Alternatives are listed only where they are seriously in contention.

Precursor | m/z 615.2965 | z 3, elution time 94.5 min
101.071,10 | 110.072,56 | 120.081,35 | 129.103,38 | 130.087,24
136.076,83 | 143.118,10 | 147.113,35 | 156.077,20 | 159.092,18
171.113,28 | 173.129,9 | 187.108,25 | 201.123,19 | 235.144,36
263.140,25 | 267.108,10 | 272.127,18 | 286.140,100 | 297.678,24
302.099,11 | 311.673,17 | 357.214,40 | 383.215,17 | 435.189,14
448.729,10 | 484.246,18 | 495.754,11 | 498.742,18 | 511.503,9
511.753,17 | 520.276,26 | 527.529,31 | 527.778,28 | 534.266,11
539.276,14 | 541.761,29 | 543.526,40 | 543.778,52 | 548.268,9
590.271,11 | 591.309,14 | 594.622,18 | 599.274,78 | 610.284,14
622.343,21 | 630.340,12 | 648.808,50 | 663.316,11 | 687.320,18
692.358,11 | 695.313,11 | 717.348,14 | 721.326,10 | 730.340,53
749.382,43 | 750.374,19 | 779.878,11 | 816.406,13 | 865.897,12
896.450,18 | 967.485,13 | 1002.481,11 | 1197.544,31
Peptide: LGDVYVN[Deamidated]DAFGTAHRAH, 99%
Modified residues: deamidation on N7
Monoisotopic mass: 1842.8649 Da
Intensity explained: 58%
Cleavages seen: 15 of 16
Measured neutral mass: 1842.868 Da
Fragment assignments: 286.140: b3; 136.076: Y immonium; 599.274: y11++; 110.072: H immonium; 730.340: y13++; 648.808: y12++; 749.382: y7; 235.144: VY-CO internal; 120.081: F immonium; 1197.544: y11; 541.761: y10++; 171.113: b2; 520.276: y4; 263.140: VY internal; 156.077: y1; 272.127: GDV internal; 484.246: y9++; 896.450: y8; 383.215: y3; 591.309: y5; 435.189: GDVY internal; 967.485: y9; 865.897: y16++; 692.358: y6; 302.099: N[Deamidated]DA internal; 779.878: y14++; 590.271: y11-H2O++; 448.729: y8++; 143.118: a2; 721.326: y13-H2O++; 548.268: b5

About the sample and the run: Material from Homo sapiens was analysed. Ion dissociation was performed by HCD.